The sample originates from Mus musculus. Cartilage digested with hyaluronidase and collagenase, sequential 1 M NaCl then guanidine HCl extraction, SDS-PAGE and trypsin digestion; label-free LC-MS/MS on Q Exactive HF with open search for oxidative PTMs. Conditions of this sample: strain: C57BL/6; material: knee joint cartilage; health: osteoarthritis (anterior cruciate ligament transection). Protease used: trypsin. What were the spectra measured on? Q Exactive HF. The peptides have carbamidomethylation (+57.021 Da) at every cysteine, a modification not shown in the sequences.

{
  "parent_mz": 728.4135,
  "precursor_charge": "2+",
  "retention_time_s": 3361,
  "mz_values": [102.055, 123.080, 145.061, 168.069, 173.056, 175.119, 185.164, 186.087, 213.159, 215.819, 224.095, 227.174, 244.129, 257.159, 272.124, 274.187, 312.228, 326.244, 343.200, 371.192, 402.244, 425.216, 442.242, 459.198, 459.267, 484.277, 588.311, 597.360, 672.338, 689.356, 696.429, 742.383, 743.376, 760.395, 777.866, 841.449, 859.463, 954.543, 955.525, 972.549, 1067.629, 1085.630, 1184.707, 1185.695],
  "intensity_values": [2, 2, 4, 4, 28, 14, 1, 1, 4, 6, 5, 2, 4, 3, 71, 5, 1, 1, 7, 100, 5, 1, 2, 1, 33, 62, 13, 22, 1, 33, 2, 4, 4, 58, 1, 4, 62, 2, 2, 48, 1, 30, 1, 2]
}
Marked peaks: 102.055: immonium E | 145.061: a1 | 173.056: b1 | 175.119: y1 | 185.164: internal VL-CO | 186.087: internal GQ | 213.159: internal VL | 227.174: internal LL | 244.129: a2 | 257.159: y2-NH3 | 272.124: b2 | 274.187: y2 | 312.228: internal VVL | 326.244: internal VLL | 343.200: a3 | 371.192: b3 | 402.244: y3 | 442.242: y4-NH3 | 459.267: y4 | 484.277: b4 | 588.311: y5 | 597.360: b5 | 672.338: y6-NH3 | 689.356: y6 | 696.429: b6 | 742.383: y7-H2O | 760.395: y7 | 841.449: y8-H2O | 859.463: y8 | 954.543: y9-H2O | 955.525: y9-NH3 | 972.549: y9 | 1067.629: y10-H2O | 1085.630: y10 | 1184.707: y11
Top hit: [Carbamyl]-EVVLLVATEGQVR, probability 0.90
Molecular formula: C63H110N18O21
Share of listed intensity explained: 96%
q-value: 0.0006
Source protein: Aggrecan core protein (Acan, Q61282)
Position in protein: 83-95
Organism: Mus musculus
Neutral mass: 1454.812 Da
Stretches of unproven order: none